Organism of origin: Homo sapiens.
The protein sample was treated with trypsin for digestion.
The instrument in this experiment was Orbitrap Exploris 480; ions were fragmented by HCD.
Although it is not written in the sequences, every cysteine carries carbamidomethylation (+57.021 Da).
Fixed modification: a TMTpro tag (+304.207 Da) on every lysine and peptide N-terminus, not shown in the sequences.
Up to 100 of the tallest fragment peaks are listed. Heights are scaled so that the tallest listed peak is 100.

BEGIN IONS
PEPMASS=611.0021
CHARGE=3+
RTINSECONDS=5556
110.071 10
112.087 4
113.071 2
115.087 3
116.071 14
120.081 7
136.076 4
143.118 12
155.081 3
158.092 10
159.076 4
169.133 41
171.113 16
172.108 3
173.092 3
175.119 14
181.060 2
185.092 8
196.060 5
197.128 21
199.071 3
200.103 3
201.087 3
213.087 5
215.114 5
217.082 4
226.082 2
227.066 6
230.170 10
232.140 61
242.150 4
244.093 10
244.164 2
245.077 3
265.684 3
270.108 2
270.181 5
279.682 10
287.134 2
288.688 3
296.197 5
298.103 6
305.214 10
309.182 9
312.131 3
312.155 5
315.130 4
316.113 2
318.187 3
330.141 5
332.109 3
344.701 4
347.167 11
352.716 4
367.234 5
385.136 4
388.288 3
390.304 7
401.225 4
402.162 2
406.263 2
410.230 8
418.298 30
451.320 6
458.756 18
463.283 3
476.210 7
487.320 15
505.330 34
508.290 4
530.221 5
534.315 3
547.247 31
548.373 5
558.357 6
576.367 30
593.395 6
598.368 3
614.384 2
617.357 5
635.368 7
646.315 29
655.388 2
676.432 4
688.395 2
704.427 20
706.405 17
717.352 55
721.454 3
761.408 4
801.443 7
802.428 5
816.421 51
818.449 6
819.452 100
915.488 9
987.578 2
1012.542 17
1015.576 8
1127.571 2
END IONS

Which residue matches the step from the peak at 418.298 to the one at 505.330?
Gap of 87.032 observed, consistent with residue mass 87.032 for serine (S).

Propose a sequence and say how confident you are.
LSAQDPVVAVAEDGR (99%)

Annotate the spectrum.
[(819.452, "b5+"), (232.140, "y2+"), (717.352, "y7+"), (816.421, "y8+"), (169.133, "internal-PV-CO"), (505.330, "b2+"), (547.247, "y5+"), (576.367, "b3+"), (418.298, "b1+"), (646.315, "y6+"), (197.128, "internal-PV"), (704.427, "b4+"), (1012.542, "y10+"), (171.113, "internal-VA"), (487.320, "b2-H2O+"), (175.119, "y1+"), (143.118, "internal-VA-CO"), (347.167, "y3+"), (244.093, "internal-QD"), (305.214, "cleaved tag"), (158.092, "y1-NH3+"), (915.488, "y9+"), (185.092, "internal-DP-CO"), (1015.576, "b7+"), (801.443, "b5-H2O+"), (390.304, "a1+"), (476.210, "y4+"), (558.357, "b3-H2O+"), (298.103, "internal-AED-H2O"), (227.066, "internal-ED-H2O"), (330.141, "y3-NH3+"), (312.155, "internal-DPV"), (296.197, "internal-PVV"), (215.114, "y2-NH3+"), (802.428, "b5-NH3+"), (548.373, "a3+"), (213.087, "internal-DP"), (530.221, "y5-NH3+"), (270.181, "internal-VVA"), (367.234, "internal-PVVA"), (159.076, "internal-SA"), (676.432, "a4+"), (315.130, "internal-AQD"), (217.082, "internal-ED-CO"), (242.150, "internal-AVA"), (112.087, "imm(R-NH3)"), (200.103, "internal-AQ"), (201.087, "internal-AE"), (173.092, "internal-AE-CO"), (172.108, "internal-AQ-CO"), (245.077, "internal-ED"), (316.113, "internal-AED"), (987.578, "a7+"), (402.162, "internal-SAQD"), (1127.571, "y11+"), (287.134, "internal-SAQ")]

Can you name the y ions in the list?
y1, y2, y3, y4, y5, y6, y7, y8, y9, y10 and y11.